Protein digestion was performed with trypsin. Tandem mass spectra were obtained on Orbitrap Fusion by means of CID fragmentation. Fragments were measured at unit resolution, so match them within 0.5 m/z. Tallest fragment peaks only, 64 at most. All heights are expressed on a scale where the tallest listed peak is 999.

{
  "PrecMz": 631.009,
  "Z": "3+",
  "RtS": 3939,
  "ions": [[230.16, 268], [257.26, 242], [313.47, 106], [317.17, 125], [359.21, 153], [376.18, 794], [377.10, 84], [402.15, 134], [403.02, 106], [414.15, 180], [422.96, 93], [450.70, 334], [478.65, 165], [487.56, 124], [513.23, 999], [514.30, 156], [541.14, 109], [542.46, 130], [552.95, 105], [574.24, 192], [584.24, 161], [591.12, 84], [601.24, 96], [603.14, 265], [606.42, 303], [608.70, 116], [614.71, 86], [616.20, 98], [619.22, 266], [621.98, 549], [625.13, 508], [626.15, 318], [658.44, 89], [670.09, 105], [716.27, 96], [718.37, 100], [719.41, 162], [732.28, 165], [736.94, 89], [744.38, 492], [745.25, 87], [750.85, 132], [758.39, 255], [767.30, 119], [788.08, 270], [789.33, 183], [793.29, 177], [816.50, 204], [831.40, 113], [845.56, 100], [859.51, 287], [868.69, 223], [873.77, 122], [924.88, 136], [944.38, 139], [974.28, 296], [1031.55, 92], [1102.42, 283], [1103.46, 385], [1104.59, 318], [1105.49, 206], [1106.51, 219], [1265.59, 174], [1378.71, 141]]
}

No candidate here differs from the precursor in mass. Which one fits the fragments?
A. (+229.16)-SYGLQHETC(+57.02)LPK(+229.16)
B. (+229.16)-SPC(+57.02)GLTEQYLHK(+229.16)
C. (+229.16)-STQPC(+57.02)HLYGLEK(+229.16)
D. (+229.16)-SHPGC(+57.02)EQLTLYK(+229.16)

Choice B, (+229.16)-SPC(+57.02)GLTEQYLHK(+229.16).

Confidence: confident, 99%
Explained peaks:
376.18,y1
513.23,y2
257.26,y2++
788.08,y11++
317.17,b1
414.15,b2
744.38,b5
974.28,b7
1102.42,b8
1265.59,b9
1378.71,b10
758.39,b11++
359.21,y1-NH3
621.98,y8-H2O++
478.65,b7-H2O++
716.27,a5
574.24,b3 or y7++
625.13,p-H2O+++
377.10,y1 M+1
514.30,y2 M+1
745.25,b5 M+1